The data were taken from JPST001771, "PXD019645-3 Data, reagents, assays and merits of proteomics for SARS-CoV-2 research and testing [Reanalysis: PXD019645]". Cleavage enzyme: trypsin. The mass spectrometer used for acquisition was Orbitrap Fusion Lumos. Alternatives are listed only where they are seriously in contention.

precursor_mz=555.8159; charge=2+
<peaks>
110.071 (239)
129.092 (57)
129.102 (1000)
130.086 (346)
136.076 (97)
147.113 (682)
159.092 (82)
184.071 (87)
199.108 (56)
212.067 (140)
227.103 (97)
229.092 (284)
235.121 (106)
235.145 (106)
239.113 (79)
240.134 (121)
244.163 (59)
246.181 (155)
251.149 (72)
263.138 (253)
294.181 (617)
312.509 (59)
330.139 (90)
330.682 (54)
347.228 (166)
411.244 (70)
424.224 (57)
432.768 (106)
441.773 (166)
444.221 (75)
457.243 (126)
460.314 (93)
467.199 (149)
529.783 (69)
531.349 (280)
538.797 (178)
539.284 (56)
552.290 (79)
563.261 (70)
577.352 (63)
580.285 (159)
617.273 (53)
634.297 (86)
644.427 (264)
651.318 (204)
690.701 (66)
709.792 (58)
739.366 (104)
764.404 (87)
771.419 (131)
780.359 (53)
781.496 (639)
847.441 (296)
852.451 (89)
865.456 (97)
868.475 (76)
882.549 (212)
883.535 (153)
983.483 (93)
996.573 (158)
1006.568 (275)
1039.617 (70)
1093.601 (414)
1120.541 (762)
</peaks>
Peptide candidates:
1. NNTHLALTVK (confidence 99%)
Precursor error: -1.9 ppm | Share of listed intensity explained: 57% | Bonds covered: 9 of 9 | Residues the ladder does not order: none
Annotated peaks: 147.113 is y1 | 246.181 is y2 | 347.228 is y3 | 460.314 is y4 | 531.349 is y5 | 644.427 is y6 | 781.496 is y7 | 882.549 is y8 | 441.773 is y8^2+ | 996.573 is y9 | 229.092 is b2 | 330.139 is b3 | 467.199 is b4 | 580.285 is b5 | 651.318 is b6 | 764.404 is b7 | 865.456 is b8 | 129.102 is y1-H2O | 130.086 is y1-NH3 | 432.768 is y8-H2O^2+ | 212.067 is b2-NH3 | 563.261 is b5-NH3 | 634.297 is b6-NH3 | 847.441 is b8-H2O | 424.224 is b8-H2O^2+ | 552.290 is a5 | 239.113 is internal-TH | 251.149 is internal-HL | 110.071 is Imm-H